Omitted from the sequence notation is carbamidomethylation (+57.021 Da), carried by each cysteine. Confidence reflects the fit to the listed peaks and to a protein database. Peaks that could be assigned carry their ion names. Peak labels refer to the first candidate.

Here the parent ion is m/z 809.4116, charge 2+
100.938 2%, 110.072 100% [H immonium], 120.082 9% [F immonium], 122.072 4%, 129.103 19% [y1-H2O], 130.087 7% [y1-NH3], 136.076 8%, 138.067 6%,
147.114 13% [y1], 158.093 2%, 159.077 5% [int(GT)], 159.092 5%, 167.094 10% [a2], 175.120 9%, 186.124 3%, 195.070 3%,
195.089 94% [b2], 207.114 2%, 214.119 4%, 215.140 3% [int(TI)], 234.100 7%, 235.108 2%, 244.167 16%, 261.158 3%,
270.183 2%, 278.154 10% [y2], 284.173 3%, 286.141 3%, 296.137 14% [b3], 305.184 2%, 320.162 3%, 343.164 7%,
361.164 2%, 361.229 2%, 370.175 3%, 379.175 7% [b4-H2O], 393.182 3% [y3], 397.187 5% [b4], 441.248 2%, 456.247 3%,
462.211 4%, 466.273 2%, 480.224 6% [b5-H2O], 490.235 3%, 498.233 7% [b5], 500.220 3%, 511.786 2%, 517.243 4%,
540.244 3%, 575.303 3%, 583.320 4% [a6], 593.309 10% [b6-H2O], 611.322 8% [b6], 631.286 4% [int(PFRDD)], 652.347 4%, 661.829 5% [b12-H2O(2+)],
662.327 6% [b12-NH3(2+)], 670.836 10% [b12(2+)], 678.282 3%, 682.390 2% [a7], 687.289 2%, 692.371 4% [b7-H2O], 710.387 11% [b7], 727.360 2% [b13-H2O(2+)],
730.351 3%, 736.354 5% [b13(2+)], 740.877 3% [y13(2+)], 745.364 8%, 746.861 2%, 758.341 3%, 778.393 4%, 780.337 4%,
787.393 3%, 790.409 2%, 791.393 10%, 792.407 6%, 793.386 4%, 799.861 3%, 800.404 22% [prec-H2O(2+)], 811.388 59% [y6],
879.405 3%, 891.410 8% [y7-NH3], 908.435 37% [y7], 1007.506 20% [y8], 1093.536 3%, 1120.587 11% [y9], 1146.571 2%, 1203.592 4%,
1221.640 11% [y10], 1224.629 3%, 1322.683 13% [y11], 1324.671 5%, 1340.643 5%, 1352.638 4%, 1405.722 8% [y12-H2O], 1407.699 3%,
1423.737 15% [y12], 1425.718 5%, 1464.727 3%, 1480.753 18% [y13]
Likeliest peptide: HGTTTIVPFRDDMK
Match probability: 0.99
Lower-ranked matches: none found
PTMs: none
Molecular formula: C70H112N20O22S
Precursor error: +6.5 ppm
Explained intensity: 72%
Bond coverage: 11 of 13
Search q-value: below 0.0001
Protein: NAD-dependent epimerase/dehydratase domain-containing protein (CAALFM_C301610WA, A0A1D8PJA6)
Location: 75-88
Measured neutral mass: 1616.809 Da

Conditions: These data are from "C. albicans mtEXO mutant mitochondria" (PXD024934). The sample was prepared from Candida albicans. Sample conditions: material: isolated mitochondria; extract: FASP trypsin digest. The digestion used trypsin. Fragmentation was carried out by HCD, with LTQ Orbitrap Elite as the instrument.